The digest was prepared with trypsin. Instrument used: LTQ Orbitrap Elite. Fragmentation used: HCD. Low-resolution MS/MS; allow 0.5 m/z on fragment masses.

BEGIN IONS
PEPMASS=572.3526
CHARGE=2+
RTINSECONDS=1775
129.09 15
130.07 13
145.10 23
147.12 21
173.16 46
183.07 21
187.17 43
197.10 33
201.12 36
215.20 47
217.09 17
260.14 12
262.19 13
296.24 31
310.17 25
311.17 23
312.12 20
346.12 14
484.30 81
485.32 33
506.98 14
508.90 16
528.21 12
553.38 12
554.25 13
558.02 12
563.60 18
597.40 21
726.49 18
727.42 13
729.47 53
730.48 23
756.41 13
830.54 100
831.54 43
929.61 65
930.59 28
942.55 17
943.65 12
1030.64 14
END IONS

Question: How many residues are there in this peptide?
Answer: It contains 11 residues.

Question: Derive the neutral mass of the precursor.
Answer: A neutral mass of 1142.691 Da follows from (m/z − 1.00728) × 2.

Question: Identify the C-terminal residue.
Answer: Lysine (K)

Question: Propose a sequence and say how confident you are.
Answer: LTVTGTPTIIK
Probability correct: 0.99

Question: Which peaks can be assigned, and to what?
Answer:
- y1, 147.12
- y2, 260.14
- y7, 729.47
- y8, 830.54
- y9, 929.61
- y10, 1030.64
- b2, 215.20
- y1-H2O, 129.09
- y5-H2O, 553.38
- y10-H2O++, 506.98
- b2-H2O, 197.10
- b3-H2O, 296.24
- a2, 187.17
- parent-H2O++, 563.60
- y7 M+1, 730.48
- y8 M+1, 831.54
- y9 M+1, 930.59

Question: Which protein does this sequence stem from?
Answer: Peptidase S74 domain-containing protein (Ccel_1519, B8I245, Ruminiclostridium cellulolyticum), residues 669 to 679.

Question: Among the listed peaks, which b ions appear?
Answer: b2.

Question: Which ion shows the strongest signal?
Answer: m/z 830.54 is y8: the last 8 residues (TGTPTIIK), charge 1+.